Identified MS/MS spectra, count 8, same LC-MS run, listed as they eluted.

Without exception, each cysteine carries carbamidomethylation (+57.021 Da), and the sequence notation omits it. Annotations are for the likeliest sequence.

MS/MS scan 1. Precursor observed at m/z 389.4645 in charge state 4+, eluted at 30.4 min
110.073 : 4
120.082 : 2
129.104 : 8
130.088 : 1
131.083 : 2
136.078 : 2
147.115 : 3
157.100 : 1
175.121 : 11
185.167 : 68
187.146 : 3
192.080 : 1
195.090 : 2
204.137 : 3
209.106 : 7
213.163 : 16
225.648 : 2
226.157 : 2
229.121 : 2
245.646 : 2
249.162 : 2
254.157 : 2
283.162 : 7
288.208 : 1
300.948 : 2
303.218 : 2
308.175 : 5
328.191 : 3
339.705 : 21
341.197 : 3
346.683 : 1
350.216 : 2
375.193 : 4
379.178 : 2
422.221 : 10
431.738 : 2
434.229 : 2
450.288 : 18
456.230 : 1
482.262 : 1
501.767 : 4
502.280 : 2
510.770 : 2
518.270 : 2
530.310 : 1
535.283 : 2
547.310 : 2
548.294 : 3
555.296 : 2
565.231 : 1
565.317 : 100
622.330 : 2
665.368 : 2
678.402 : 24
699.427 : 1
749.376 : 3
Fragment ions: 110.07 -> H immonium, 129.10 -> y1-H2O, 130.09 -> y1-NH3, 147.12 -> y1, 204.14 -> y2, 209.11 -> b2, 308.18 -> b3, 341.20 -> y3, 346.68 -> y6++, 375.19 -> y7++, 422.22 -> b4, 431.74 -> y8++, 456.23 -> y4, 482.26 -> y9++, 501.77 -> y10-H2O++, 510.77 -> y10++, 555.30 -> y5, 749.38 -> y7
Best hit: AHVNIGTIGHVDHGK - 0.90
Explained intensity: 17%
Bond coverage: 13 of 14
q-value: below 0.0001
From protein: Elongation factor Tu (tuf, A0A2R7ZTT3)

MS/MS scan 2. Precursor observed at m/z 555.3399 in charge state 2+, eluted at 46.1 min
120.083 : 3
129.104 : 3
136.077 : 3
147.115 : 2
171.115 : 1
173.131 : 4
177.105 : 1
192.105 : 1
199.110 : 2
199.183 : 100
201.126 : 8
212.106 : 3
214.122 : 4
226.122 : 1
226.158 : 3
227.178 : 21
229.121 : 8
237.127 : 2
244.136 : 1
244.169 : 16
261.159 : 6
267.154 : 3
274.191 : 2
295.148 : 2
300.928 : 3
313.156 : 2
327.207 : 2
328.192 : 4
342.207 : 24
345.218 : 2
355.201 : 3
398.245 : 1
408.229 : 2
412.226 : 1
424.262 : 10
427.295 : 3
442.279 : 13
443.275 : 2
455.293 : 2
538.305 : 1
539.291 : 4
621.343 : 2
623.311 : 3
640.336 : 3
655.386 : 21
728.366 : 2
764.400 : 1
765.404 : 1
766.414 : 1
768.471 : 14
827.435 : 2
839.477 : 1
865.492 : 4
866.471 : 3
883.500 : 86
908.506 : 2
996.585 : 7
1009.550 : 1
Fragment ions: 129.10 -> y1-H2O, 147.12 -> y1, 171.12 -> PT-CO internal, 199.11 -> PT internal, 199.18 -> a2, 201.13 -> ID-CO internal, 212.11 -> NP internal, 214.12 -> VN internal, 226.16 -> y2-H2O, 227.18 -> b2, 229.12 -> ID internal, 244.17 -> y2, 313.16 -> NPT internal, 327.21 -> y3-H2O, 328.19 -> DIV internal, 342.21 -> b3, 345.22 -> y3, 412.23 -> VNPT internal, 424.26 -> y4-H2O, 427.30 -> a4, 455.29 -> b4, 538.31 -> y5-H2O, 539.29 -> y5-NH3, 655.39 -> y6, 768.47 -> y7, 865.49 -> y8-H2O, 866.47 -> y8-NH3, 883.50 -> y8, 996.59 -> y9
Best hit: LIDIVNPTPK - 0.99
Explained intensity: 83%
Bond coverage: 7 of 9
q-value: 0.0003

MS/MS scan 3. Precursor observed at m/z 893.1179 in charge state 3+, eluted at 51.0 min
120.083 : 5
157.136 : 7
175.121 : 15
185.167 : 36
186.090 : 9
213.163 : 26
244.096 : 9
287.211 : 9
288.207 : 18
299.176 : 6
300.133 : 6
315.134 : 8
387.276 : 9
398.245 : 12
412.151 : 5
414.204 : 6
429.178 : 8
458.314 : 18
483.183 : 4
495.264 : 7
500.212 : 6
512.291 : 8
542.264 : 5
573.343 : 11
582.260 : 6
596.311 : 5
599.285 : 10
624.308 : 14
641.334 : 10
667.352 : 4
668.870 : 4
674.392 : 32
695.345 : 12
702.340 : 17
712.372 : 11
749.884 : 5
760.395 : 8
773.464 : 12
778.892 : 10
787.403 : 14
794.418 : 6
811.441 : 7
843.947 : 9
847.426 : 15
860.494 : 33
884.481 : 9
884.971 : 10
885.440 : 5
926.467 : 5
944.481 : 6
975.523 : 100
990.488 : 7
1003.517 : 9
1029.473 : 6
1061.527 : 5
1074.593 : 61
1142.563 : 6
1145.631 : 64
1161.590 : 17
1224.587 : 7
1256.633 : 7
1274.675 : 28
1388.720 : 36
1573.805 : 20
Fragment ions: 120.08 -> F immonium, 702.34 -> b12++, 749.88 -> b13-H2O++, 760.40 -> y8, 847.43 -> y9, 1003.52 -> y11, 1029.47 -> b9, 1142.56 -> b10, 1161.59 -> y13, 1274.68 -> y14
Best hit: RNEELDQSGINFIGTGVSGGEEGALK - 0.90
Explained intensity: 13%
Bond coverage: 7 of 25
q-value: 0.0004
Apparently also in the isolation window: VIGQNEAVDSVTDAVIR (2+), giving 175.12 -> y1, 213.16 -> b2, 288.21 -> y2, 387.28 -> y3, 398.25 -> b4, 458.31 -> y4, 512.29 -> b5, 573.34 -> y5, 641.33 -> b6, 674.39 -> y6, 712.37 -> b7, 773.46 -> y7, 811.44 -> b8, 860.49 -> y8, 926.47 -> b9, 975.52 -> y9, 1074.59 -> y10, 1145.63 -> y11, 1388.72 -> y13, 1573.81 -> y15

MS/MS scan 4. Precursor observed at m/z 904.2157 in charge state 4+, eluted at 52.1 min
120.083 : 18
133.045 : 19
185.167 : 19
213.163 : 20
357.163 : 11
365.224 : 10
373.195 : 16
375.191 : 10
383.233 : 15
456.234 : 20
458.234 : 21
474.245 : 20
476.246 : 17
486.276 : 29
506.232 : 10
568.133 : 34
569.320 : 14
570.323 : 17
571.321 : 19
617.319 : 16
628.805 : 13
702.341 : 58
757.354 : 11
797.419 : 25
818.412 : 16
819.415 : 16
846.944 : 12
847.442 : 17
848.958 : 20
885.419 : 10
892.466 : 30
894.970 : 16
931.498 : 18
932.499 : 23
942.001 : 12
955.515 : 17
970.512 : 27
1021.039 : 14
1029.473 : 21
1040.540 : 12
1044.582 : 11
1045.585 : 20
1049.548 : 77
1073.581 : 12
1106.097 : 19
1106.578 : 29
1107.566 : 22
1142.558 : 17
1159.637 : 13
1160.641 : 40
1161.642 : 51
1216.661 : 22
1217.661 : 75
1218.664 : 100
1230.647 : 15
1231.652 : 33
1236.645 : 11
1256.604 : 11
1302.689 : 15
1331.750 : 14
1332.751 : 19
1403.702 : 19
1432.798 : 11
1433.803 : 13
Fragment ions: 120.08 -> F immonium, 486.28 -> y5, 506.23 -> b9-H2O++, 617.32 -> y6, 628.81 -> b11++, 702.34 -> b12++, 757.35 -> b6, 885.42 -> b7, 892.47 -> y19++, 942.00 -> y20++, 955.52 -> y10, 970.51 -> y21++, 1021.04 -> y22++, 1029.47 -> b9, 1040.54 -> y23-H2O++, 1049.55 -> y23++, 1106.10 -> y24++, 1142.56 -> b10, 1236.65 -> y26++, 1256.60 -> b11
Best hit: RNEELDQSGINFIGTGVSGGEEGALKGPAIMPGGQK - 0.90
Explained intensity: 31%
Bond coverage: 14 of 35
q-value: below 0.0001
Apparently also in the isolation window: AAMETAGEIINSAELER (2+), giving 818.41 -> y7, 931.50 -> y8, 1044.58 -> y9, 1230.65 -> y11

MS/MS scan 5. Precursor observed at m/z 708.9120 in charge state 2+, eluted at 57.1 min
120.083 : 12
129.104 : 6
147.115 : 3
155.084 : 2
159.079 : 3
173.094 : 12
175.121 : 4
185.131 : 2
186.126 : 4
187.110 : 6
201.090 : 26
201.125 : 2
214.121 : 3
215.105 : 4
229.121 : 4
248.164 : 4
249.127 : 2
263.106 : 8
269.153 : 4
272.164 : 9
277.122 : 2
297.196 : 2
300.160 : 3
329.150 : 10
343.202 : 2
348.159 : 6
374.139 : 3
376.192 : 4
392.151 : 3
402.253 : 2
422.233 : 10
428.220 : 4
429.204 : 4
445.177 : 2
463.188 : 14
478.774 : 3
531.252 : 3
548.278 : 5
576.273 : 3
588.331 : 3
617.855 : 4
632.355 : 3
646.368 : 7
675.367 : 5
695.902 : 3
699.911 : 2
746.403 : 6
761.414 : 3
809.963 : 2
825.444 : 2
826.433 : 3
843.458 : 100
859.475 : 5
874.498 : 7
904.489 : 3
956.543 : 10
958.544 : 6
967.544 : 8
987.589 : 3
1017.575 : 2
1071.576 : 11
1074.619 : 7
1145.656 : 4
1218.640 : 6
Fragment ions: 129.10 -> y1-H2O, 147.12 -> y1, 159.08 -> b2, 272.16 -> b3, 343.20 -> b4, 699.91 -> p-H2O++, 761.41 -> y6, 874.50 -> y7, 987.59 -> y8, 1074.62 -> y9, 1145.66 -> y10
Best hit: TGLASILEDLKEK - 0.90
Explained intensity: 12%
Bond coverage: 7 of 12
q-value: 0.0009
From protein: Nudix hydrolase domain-containing protein (CKN69_05270, A0A4R9CIV7)
Apparently also in the isolation window: AEFDLPASWNLR (2+), giving 175.12 -> y1, 201.09 -> b2, 348.16 -> b3, 402.25 -> y3, 463.19 -> b4, 576.27 -> b5, 588.33 -> y4, 675.37 -> y5, 746.40 -> y6, 843.46 -> y7, 956.54 -> y8, 1071.58 -> y9, 1218.64 -> y10

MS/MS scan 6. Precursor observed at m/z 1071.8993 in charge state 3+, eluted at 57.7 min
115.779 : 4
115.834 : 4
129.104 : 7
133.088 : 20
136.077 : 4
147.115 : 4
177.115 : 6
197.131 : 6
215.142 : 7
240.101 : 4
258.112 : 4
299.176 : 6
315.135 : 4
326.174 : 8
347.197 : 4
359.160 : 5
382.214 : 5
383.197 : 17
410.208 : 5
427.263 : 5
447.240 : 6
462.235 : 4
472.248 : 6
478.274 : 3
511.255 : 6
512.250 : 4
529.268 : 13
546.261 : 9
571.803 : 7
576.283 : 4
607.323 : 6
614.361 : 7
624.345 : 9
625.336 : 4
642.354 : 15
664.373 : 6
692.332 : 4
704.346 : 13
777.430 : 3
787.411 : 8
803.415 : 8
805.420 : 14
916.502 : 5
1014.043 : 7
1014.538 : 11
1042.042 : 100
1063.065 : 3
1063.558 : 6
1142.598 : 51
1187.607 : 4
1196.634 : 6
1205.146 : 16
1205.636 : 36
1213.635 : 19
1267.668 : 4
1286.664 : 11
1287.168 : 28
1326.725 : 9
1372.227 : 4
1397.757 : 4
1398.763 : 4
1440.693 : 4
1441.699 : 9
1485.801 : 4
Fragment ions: 129.10 -> y1-H2O, 136.08 -> Y immonium, 147.12 -> y1, 197.13 -> b2-H2O, 215.14 -> b2, 240.10 -> EQ-H2O internal, 258.11 -> EQ internal, 299.18 -> QGI internal, 315.14 -> EQG internal, 326.17 -> b3-H2O, 359.16 -> TEQ internal, 383.20 -> PAVD internal, 447.24 -> y3, 472.25 -> b4, 511.26 -> b5-H2O, 529.27 -> b5, 571.80 -> y10++, 576.28 -> y4, 607.32 -> y11++, 614.36 -> a6, 624.35 -> b6-H2O, 642.35 -> b6, 704.35 -> y6, 777.43 -> a7, 787.41 -> b7-H2O, 803.42 -> y7, 805.42 -> b7, 916.50 -> y8, 1014.04 -> y20++, 1014.54 -> y20++ iso1, 1142.60 -> y10, 1187.61 -> b11, 1213.64 -> y11, 1286.66 -> y25++, 1287.17 -> y25++ iso1, 1326.73 -> y12, 1397.76 -> b13, 1398.76 -> b13 iso1
Best hit: LTEQGIYPAVDPLASSSSALAPEIVGAEHYK - 0.99
Explained intensity: 56%
Bond coverage: 16 of 30
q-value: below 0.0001
From protein: ATP synthase subunit beta (atpD, A0AAW8R8P2)

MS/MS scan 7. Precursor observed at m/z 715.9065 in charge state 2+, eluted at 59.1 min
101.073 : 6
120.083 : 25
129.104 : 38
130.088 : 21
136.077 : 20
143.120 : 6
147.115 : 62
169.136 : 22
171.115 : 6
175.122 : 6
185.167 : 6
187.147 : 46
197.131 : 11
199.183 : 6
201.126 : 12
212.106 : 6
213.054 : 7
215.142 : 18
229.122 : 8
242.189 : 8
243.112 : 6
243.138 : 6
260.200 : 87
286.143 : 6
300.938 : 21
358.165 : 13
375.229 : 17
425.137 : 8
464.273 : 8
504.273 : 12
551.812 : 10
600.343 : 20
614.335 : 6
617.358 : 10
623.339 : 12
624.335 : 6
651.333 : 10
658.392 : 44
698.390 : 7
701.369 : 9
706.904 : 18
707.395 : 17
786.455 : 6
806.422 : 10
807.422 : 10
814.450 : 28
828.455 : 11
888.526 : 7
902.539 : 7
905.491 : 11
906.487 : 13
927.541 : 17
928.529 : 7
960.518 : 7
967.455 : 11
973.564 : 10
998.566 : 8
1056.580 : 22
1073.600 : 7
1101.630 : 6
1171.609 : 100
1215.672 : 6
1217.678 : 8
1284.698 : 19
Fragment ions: 129.10 -> y1-H2O, 130.09 -> y1-NH3, 143.12 -> GL-CO internal, 147.12 -> y1, 171.12 -> GL internal, 201.13 -> SI internal, 215.14 -> LE-CO internal, 229.12 -> DL internal, 242.19 -> y2-H2O, 243.14 -> LE internal, 260.20 -> y2, 358.17 -> LED internal, 375.23 -> y3, 464.27 -> b9++, 504.27 -> y4, 614.34 -> b6, 617.36 -> y5, 658.39 -> y12++, 701.37 -> b7, 706.90 -> p-H2O++, 707.40 -> p-NH3++, 786.46 -> a8, 814.45 -> b8, 927.54 -> b9, 1056.58 -> b10, 1171.61 -> b11, 1284.70 -> b12
Best hit: DRTGLASILEDLK - 0.99
Explained intensity: 60%
Bond coverage: 8 of 12
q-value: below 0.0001
From protein: Nudix hydrolase domain-containing protein (CKN69_05270, A0A4R9CIV7)

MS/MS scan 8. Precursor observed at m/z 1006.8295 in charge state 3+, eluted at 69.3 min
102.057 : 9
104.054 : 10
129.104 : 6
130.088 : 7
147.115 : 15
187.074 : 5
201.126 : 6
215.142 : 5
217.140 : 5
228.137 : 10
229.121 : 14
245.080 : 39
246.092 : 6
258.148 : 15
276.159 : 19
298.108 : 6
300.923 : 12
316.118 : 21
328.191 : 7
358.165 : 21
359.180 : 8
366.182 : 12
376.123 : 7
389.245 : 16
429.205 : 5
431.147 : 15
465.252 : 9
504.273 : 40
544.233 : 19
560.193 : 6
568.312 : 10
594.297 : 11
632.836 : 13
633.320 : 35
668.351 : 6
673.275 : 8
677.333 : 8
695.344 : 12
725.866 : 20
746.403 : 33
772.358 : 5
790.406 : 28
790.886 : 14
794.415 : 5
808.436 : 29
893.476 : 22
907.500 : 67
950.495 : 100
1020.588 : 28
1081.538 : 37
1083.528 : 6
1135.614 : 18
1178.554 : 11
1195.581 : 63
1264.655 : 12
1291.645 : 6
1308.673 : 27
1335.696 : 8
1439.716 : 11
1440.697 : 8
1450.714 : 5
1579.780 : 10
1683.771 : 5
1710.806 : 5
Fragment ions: 102.06 -> E immonium, 104.05 -> M immonium, 129.10 -> y1-H2O, 130.09 -> y1-NH3, 147.12 -> y1, 187.07 -> AD internal, 201.13 -> a2, 215.14 -> TL internal, 228.14 -> LN internal, 229.12 -> b2, 245.08 -> DE internal, 246.09 -> NM internal, 258.15 -> y2-H2O, 276.16 -> y2, 298.11 -> DEA-H2O internal, 316.12 -> DEA internal, 328.19 -> VLD internal, 358.17 -> LDE internal, 359.18 -> MLN internal, 366.18 -> b3, 376.12 -> DEM internal, 389.25 -> y3, 429.21 -> LDEA internal, 431.15 -> DEAD internal, 465.25 -> b4, 504.27 -> y4, 568.31 -> b10++, 594.30 -> b5, 632.84 -> b11++, 633.32 -> y5, 668.35 -> b12++, 677.33 -> b6-H2O, 695.34 -> b6, 725.87 -> b13++, 746.40 -> y6, 808.44 -> b7, 893.48 -> y7, 907.50 -> b8, 950.50 -> y8, 1020.59 -> b9, 1081.54 -> y9, 1135.61 -> b10, 1178.55 -> y10-NH3, 1195.58 -> y10, 1264.66 -> b11, 1291.65 -> y11-NH3, 1308.67 -> y11, 1335.70 -> b12, 1439.72 -> y12, 1450.71 -> b13, 1579.78 -> b14, 1683.77 -> y14, 1710.81 -> b15
Best hit: LDHVETLVLDEADEMLNMGFLEDIEK - 0.99
Explained intensity: 89%
Bond coverage: 24 of 25
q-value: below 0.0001
From protein: DEAD-box ATP-dependent RNA helicase CshA (cshA, A0AAW8RAM1)

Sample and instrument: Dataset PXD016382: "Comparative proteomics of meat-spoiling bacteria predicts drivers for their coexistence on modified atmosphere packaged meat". Recorded for this sample: material: bacterial cells; medium: meat simulation medium; time: exponential growth phase. Digestion of the proteins employed trypsin. Precursors were fragmented using HCD; instrument: Q Exactive HF-X.